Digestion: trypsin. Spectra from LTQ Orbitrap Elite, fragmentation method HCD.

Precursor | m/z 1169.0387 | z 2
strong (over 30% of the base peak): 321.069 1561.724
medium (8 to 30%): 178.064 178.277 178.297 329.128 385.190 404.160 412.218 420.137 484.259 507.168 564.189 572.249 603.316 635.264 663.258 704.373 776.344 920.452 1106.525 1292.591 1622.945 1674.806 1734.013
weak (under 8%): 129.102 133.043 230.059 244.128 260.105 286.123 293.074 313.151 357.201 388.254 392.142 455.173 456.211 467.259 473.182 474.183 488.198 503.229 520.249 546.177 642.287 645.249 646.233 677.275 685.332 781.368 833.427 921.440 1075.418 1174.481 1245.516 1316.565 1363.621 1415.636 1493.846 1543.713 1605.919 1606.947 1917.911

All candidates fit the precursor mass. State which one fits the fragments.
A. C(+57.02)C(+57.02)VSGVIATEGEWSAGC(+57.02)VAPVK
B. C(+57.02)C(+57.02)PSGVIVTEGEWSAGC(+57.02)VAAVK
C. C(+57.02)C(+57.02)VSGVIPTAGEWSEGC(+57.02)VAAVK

C, peptide C(+57.02)C(+57.02)VSGVIPTAGEWSEGC(+57.02)VAAVK. How many b and y ions match? 10 for A, 4 for B and 17 for C.

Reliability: 0.99
Ion assignments: 129.102 (y(1)-H2O), 133.043 (a(1)), 244.128 (int VSG), 260.105 (int C(+57.02)V), 293.074 (a(2)), 321.069 (b(2)), 388.254 (y(4)), 392.142 (a(3)), 404.160 (int C(+57.02)VSG), 420.137 (b(3)), 456.211 (int PTAGE), 507.168 (b(4)), 546.177 (b(5)-H2O), 564.189 (b(5)), 635.264 (a(6)), 642.287 (int PTAGEW), 645.249 (b(6)-H2O), 663.258 (b(6)), 704.373 (y(7)), 776.344 (b(7)), 781.368 (y(15)(2+)), 833.427 (y(8)), 920.452 (y(9)), 1106.525 (y(10)), 1292.591 (y(12)), 1363.621 (y(13)), 1543.713 (y(15)-H2O), 1561.724 (y(15)), 1674.806 (y(16)), 1917.911 (y(19))